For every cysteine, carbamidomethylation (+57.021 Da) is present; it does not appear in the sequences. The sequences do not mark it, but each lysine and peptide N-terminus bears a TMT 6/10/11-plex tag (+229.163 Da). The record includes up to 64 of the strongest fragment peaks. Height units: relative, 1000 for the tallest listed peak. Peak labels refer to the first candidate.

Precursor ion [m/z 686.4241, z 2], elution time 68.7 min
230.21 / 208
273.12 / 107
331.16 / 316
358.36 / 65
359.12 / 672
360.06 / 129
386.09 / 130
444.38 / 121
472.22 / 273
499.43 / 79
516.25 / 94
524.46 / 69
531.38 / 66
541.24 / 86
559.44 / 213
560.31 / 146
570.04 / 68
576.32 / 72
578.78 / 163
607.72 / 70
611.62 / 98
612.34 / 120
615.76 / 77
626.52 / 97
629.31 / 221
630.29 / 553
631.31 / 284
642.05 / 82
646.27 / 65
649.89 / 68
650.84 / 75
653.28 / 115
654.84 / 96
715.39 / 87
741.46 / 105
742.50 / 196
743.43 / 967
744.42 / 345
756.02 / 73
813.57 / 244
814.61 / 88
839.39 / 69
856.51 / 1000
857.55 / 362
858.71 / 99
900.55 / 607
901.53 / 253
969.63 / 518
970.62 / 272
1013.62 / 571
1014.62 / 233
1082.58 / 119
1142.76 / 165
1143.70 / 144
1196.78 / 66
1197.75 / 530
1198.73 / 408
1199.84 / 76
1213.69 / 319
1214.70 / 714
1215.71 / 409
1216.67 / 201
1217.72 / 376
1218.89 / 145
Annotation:
| m/z | ion |
|---|---|
| 516.25 | y4 |
| 629.31 | y5 |
| 742.50 | y6 |
| 813.57 | y7 |
| 900.55 | y8 |
| 1013.62 | y9 |
| 359.12 | b1 |
| 472.22 | b2 |
| 559.44 | b3 |
| 630.29 | b4 |
| 743.43 | b5 |
| 856.51 | b6 |
| 969.63 | b7 |
| 1082.58 | b8 |
| 1197.75 | b9 |
| 273.12 | y2-NH3 |
| 386.09 | y3-NH3 |
| 541.24 | b3-H2O |
| 331.16 | a1 |
| 444.38 | a2 |
| 531.38 | a3 |
| 715.39 | a5 |
| 612.34 | b4-H2O or y5-NH3 |
| 360.06 | b1 isotope |
| 631.31 | b4 isotope |
| 744.42 | b5 isotope |
| 814.61 | y7 isotope |
| 857.55 | b6 isotope |
| 901.53 | y8 isotope |
| 970.62 | b7 isotope |
| 1014.62 | y9 isotope |
| 1198.73 | b9 isotope |
Best match: EISALLLIDR (confidence 0.99)
Modifications: only the fixed ones
Calculated monoisotopic mass: 1370.8336 Da
Precursor error: +0.0 ppm
Share of listed intensity explained: 69%
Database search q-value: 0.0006
Source protein: Putative rubisco expression protein CfxQ (cfxQ, A0A0K1IK19)
Protein positions: 40-49
Taxon: Pelagomonas calceolata
Observed mass: 1370.834 Da
Order taken from the database: none

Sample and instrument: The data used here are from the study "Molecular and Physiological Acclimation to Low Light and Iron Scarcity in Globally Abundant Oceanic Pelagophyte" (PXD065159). The sample is from Pelagomonas calceolata. The study examines how the marine pelagophyte Pelagomonas calceolata acclimates to combined iron and light limitation. Cultures grown at high or low light and iron replete, deplete, or iron-resupplied were sampled at day and night for TMT-labelled proteomics, pooled into five TMT 10-plex sets with internal reference channels and fractionated by high-pH chromatography. Sample details: strain: CCMP1756; material: cells; medium: Aquil synthetic seawater; mixed conditions: iron replete, deplete and resupply at high and low light, day and night, plus pooled reference; fraction: 4. Proteins were proteolysed with trypsin. Which instrument and fragmentation? LTQ Orbitrap Velos and CID. The fragment scans are low resolution (about ±0.5 m/z).